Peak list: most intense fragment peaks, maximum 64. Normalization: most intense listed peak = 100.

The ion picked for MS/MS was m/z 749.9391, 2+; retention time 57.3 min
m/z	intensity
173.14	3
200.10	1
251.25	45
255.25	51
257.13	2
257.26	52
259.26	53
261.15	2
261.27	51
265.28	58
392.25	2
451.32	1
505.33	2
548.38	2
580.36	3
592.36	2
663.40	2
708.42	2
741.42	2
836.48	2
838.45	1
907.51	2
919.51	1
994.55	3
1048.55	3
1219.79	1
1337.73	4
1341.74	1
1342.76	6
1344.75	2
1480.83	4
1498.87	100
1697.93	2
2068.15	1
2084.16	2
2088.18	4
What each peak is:
* 451.32 = y1+
* 580.36 = y2+
* 708.42 = y3+
* 836.48 = y4+
* 907.51 = y5+
* 994.55 = y6+
* 392.25 = b1+
* 505.33 = b2+
* 592.36 = b3+
* 663.40 = b4+
* 919.51 = b6+
* 1048.55 = b7+
* 741.42 = prec-NH3++
* 1498.87 = prec+
Best match: [TMTpro]-SISAQQEK[TMTpro]
Probability: 0.90
PTMs: a TMTpro tag on the N-terminus and a TMTpro tag on K8
Chemical formula: C52[13C]14H113N13[15N]4O21
Calculated mass: 1497.8648 Da
Precursor mass error: -0.8 ppm
Explained intensity: 27%
Bonds covered: 7 of 7
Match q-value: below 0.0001
Precursor neutral mass: 1497.864 Da
Order taken from the database: none

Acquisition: Taxonomy: Cricetulus griseus. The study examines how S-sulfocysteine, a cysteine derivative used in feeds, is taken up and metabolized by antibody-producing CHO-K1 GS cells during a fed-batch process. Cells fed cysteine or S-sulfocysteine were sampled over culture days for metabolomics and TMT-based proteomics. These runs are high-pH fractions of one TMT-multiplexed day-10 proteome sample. Protein digestion was performed with trypsin. Spectra from timsTOF Pro.